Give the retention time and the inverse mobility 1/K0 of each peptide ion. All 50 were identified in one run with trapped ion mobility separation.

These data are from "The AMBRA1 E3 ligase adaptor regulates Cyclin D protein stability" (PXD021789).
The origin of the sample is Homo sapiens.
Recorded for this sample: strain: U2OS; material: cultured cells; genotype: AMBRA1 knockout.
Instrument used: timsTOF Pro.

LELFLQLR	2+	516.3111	27.4	0.884
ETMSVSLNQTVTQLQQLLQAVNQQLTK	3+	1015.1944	46.7	1.072
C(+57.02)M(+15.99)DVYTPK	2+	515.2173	5.9	0.860
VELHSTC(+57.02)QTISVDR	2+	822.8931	12.0	1.067
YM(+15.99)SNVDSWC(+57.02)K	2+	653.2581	10.8	0.936
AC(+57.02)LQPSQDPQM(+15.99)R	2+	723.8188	6.7	0.969
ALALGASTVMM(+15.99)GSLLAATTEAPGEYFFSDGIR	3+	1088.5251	39.3	1.261
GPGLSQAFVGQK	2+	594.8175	14.9	0.933
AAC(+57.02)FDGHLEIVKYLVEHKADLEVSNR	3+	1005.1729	29.6	1.247
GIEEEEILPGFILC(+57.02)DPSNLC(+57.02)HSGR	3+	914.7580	30.6	0.998
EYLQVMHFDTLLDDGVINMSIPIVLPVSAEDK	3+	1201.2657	41.5	1.176
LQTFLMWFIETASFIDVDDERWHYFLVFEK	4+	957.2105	47.0	1.098
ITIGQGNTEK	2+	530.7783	6.3	0.862
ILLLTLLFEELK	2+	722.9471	45.7	1.037
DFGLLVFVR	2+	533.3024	32.5	0.890
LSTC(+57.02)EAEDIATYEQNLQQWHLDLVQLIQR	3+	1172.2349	38.9	1.167
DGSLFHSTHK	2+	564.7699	3.0	0.903
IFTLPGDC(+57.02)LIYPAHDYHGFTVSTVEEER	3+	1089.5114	28.8	1.157
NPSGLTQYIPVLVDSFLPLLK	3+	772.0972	47.0	1.022
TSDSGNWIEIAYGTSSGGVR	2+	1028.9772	24.4	1.185
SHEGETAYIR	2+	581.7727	5.0	0.917
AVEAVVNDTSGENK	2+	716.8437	8.0	0.995
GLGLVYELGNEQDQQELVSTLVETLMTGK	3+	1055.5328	46.9	1.207
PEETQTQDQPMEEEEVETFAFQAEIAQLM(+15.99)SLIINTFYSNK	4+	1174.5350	47.2	1.081
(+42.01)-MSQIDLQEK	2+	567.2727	15.1	0.913
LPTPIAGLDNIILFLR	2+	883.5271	43.0	1.156
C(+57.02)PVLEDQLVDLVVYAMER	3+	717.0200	44.1	0.974
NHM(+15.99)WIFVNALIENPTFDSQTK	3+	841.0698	30.3	0.969
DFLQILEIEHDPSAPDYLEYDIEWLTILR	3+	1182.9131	46.6	1.165
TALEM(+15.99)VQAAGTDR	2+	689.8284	11.5	0.972
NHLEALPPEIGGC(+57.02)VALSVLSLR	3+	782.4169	33.3	1.057
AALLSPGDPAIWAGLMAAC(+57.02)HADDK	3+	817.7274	32.6	1.087
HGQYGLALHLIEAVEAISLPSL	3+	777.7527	42.5	0.946
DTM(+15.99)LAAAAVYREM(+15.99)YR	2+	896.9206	18.3	1.194
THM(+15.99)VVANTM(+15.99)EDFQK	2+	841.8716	8.6	1.065
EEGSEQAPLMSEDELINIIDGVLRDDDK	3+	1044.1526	41.9	1.052
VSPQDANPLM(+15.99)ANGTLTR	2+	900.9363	17.1	1.103
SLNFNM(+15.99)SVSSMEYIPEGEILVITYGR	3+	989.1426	36.1	1.183
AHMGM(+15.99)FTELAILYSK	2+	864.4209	25.4	1.123
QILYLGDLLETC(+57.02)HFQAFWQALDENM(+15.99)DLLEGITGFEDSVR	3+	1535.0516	46.9	1.251
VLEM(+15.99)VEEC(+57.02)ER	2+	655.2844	9.5	0.926
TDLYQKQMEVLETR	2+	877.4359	32.7	1.121
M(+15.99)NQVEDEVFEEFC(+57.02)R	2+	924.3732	24.5	1.096
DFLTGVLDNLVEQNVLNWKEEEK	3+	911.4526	42.0	1.115
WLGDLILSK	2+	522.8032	26.4	0.870
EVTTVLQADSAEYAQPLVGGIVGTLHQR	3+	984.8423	31.2	1.222
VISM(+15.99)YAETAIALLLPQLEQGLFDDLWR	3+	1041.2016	47.0	1.104
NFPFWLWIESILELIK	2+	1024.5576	47.3	1.260
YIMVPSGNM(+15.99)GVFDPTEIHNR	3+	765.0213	22.7	0.943
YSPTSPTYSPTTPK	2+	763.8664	11.9	1.037